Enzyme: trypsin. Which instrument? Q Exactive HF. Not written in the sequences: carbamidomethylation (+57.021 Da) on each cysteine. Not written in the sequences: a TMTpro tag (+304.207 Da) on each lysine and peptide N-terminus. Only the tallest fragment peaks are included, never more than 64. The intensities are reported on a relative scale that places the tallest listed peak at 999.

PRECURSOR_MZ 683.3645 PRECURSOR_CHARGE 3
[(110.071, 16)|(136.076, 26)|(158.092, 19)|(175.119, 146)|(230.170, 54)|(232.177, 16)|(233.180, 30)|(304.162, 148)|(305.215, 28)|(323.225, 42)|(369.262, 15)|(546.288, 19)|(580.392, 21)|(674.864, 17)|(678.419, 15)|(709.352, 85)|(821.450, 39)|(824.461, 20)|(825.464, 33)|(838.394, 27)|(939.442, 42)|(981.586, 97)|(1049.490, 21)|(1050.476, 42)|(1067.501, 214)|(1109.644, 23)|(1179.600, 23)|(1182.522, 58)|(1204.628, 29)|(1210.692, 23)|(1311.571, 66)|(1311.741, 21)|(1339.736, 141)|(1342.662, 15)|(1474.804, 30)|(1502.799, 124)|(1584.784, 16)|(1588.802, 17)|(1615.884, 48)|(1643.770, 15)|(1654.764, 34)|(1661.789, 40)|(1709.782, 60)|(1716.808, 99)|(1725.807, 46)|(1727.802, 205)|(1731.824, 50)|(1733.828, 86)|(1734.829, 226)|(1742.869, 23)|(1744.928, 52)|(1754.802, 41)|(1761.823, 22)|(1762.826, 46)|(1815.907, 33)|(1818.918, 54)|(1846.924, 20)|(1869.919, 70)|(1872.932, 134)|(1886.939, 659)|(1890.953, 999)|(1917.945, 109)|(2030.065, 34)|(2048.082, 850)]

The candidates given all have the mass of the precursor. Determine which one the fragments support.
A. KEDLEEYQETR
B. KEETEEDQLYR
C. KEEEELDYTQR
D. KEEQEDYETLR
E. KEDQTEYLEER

KEDQTEYLEER, listed as E. For the b and y ions, the match counts are 6 for A, 4 for B, 4 for C, 4 for D and 17 for E.

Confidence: high
Peak labels: Y immonium 136.076, y1-NH3 158.092, y1 175.119, y2 304.162, tag ion 305.215, b1++ 369.262, y4 546.288, y5 709.352, y6 838.394, y7 939.442, b3 981.586, y8-H2O 1049.490, y8-NH3 1050.476, y8 1067.501, b4 1109.644, y9 1182.522, b5 1210.692, y10 1311.571, a6 1311.741, b6 1339.736, a7 1474.804, b7 1502.799, b8 1615.884, b9 1744.928, p 2048.082